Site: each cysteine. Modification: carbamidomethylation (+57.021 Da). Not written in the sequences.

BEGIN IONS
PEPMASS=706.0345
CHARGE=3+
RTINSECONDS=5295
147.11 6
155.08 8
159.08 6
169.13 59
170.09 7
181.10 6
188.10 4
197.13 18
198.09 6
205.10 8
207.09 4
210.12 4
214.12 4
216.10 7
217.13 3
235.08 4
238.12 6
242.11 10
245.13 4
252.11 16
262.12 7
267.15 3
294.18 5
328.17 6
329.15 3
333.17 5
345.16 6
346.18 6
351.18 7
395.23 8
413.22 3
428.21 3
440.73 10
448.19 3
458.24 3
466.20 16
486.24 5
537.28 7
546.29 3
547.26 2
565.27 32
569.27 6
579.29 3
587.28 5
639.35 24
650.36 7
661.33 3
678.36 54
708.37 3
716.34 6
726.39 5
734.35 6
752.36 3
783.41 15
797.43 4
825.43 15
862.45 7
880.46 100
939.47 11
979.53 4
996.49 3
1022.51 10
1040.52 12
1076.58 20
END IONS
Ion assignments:
147.11,y(1) +K
294.18,y(2) +F
395.23,y(3) +T
639.35,y(5) +PF
726.39,y(6) +S
783.41,y(7) +G
880.46,y(8) +P
440.73,y(8)^2
979.53,y(9) +V
1076.58,y(10) +P
252.11,b(2) +HN
351.18,b(3) +V
466.20,b(4) +D
565.27,b(5) +V
678.36,b(6) +L
825.43,b(7) +F
413.22,b(7)^2
939.47,b(9) +GG
1040.52,b(10) +T
708.37,y(6)-18
862.45,y(8)-18
235.08,b(2)-17
333.17,b(3)-18
448.19,b(4)-18
547.26,b(5)-18
661.33,b(6)-17
1022.51,b(10)-18
537.28,a(5)
650.36,a(6)
797.43,a(7)
155.08,int(PG)
159.08,int(GT)
169.13,int(PV-28)
197.13,int(PV)
198.09,int(GGT-18)
205.10,int(FG)
214.12,int(NV)
216.10,int(GGT)
217.13,int(PF-28)
242.11,int(PGS)
245.13,int(PF)
262.12,int(FGG)
328.17,int(PFT-18)
329.15,int(NVD)
346.18,int(PFT)
428.21,int(NVDV)
486.24,int(PGSPF)
587.28,int(PGSPFT)
Candidate sequences:
- HNVDVLFGGTPVPGSPFTFK, 99%
Chemical formula: C100H146N24O27
Theoretical neutral mass: 2115.0789 Da
Precursor mass error: +1.3 ppm
Matched intensity: 89%
Cleavages seen: 16 of 19
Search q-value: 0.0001
Neutral mass: 2115.082 Da

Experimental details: For digestion, trypsin was used. Measurements were performed with Q Exactive as the instrument.